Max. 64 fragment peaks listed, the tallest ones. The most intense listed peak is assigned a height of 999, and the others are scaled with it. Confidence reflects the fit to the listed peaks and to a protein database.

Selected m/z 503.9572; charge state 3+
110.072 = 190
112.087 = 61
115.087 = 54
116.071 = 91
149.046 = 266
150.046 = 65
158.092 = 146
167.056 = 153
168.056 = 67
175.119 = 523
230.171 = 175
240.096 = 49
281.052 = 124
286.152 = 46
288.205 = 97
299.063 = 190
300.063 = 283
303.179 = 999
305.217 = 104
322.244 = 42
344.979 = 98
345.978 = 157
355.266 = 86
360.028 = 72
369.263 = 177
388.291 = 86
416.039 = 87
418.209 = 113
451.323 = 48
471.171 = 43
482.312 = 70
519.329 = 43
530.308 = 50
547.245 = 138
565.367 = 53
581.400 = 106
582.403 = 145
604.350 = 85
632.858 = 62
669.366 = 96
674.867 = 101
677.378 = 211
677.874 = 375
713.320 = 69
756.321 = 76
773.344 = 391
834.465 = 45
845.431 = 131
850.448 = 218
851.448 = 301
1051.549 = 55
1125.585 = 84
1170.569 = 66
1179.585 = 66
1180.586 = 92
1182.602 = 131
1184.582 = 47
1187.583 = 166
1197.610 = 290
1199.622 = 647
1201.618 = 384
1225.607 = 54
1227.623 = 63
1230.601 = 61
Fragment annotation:
| m/z | ion |
|---|---|
| 112.087 | imm. R-17 |
| 158.092 | y1-17 |
| 175.119 | y1 |
| 286.152 | y3-17 |
| 303.179 | y3 |
| 305.217 | tag ion |
| 369.263 | b1^2+ |
| 418.209 | y4 |
| 471.171 | internal PEED |
| 482.312 | b3^2+ |
| 547.245 | y5 |
| 604.350 | b5^2+ |
| 632.858 | b6^2+ |
| 756.321 | y7-17 |
| 773.344 | y7 |
Proposed peptide: (tmtpro)-K(tmtpro)PEEDGAR (99%)
Mods: a TMTpro tag on the N-terminus and a TMTpro tag on K1 | Formula: C52[13C]14H110N14[15N]4O21 | Error: +3.6 ppm | Intensity explained: 31% | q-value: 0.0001 | Protein: SH3 and multiple ankyrin repeat domains protein 3 (Shank3, Q4ACU6) | Position in protein: 666-673 | Taxon: Mus musculus | Measured neutral mass: 1508.850 Da | Order not fixed by the main ion series: P2-E3

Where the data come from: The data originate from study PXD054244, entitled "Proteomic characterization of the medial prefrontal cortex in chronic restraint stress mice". Material from Mus musculus was analysed. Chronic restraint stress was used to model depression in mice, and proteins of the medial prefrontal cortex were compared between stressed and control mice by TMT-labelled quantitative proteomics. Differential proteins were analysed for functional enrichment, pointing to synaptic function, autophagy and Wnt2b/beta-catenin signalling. Sample details: material: medial prefrontal cortex. Proteolysis was carried out with trypsin. The measurements were made on Orbitrap Fusion Lumos.